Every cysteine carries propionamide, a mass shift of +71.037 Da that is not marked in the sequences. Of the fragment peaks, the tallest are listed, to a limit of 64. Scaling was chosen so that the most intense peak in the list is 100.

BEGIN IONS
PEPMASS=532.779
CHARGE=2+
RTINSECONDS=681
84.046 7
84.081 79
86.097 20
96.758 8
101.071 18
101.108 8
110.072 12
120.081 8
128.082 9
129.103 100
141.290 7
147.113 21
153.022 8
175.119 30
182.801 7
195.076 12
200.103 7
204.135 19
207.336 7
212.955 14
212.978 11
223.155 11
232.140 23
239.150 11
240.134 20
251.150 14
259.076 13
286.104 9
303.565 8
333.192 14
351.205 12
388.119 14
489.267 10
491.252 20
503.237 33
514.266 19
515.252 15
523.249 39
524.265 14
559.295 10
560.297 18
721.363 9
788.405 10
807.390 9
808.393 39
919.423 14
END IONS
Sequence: KQSGGAGQFGK (prob. 99%)
PTMs: none
Chemical formula: C45H73N15O15
Calculated mass: 1063.5411 Da
Intensity explained: 48%
Cleavages seen: 5 of 10
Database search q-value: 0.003
Protein match: Elongation factor G, mitochondrial (GFM1, A0AAA9TGR1)
Residues: 549-559
Neutral mass: 1063.543 Da
Residues whose order the peaks leave open: K1-Q2, G4-Q8
Interpreted peaks: 84.046 Imm-Q-NH3, 84.081 Imm-K-NH3, 101.071 Imm-Q, 101.108 a1, 120.081 Imm-F, 129.103 y1-H2O, 147.113 y1, 204.135 y2, 239.150 b2-H2O, 240.134 b2-NH3, 333.192 y3-H2O, 351.205 y3, 524.265 precursor-NH3++, 721.363 y8, 808.393 y9, 919.423 y10-NH3

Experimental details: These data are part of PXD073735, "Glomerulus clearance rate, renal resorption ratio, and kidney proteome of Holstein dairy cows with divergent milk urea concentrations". The specimen is from Bos taurus. Sample conditions: strain: German Holstein; material: kidney cortex and medulla; medium: total mixed ration, 15% crude protein. Digestion protease: trypsin. For these measurements the instrument was Q Exactive HF.